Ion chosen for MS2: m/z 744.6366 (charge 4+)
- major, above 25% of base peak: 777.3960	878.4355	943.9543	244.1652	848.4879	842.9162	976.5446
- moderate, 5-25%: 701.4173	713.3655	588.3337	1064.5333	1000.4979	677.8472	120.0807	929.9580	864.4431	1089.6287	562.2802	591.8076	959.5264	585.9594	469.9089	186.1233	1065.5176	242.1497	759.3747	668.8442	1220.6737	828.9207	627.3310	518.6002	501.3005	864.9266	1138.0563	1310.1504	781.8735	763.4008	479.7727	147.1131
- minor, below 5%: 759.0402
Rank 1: LRPDRVAMQDATAQMAMLQFISSGLPK - 99%
Chemical formula: C128H215N37O38S3
Intensity explained: 89%
Bond coverage: 16 of 26
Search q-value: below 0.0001
Protein's organism: Mus musculus
Neutral mass: 2974.517 Da
Residues whose order the peaks leave open: L1-D10, S23-G24
Ion assignments: 120.0807: F immonium; 147.1131: y1; 242.1497: y5-H2O++; 244.1652: y2; 479.7727: y9-H2O++; 501.3005: y5; 518.6002: b14+++; 562.2802: b15+++; 585.9594: b16+++; 588.3337: y6; 591.8076: b10++; 627.3310: b11++; 668.8442: b12-H2O++; 677.8472: b12++; 701.4173: y7; 713.3655: b13++; 759.0402: b20+++; 759.3747: b20+++ isotope; 777.3960: b14++; 842.9162: b15++; 848.4879: y8; 878.4355: b16++; 943.9543: b17++; 959.5264: y9-NH3; 976.5446: y9; 1000.4979: b18++; 1064.5333: b19++; 1089.6287: y10; 1138.0563: b20++; 1220.6737: y11; 1310.1504: b24++

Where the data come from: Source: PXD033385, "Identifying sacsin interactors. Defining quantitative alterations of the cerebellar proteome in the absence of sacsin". The study's record names Homo sapiens and Mus musculus. Sample conditions: strain: C57BL/6; material: cerebellum; genotype: wild type; extract: whole tissue lysate (8 M urea); method: Orbitrap Exploris 480. Enzyme used for proteolysis: trypsin. Fragmented by HCD.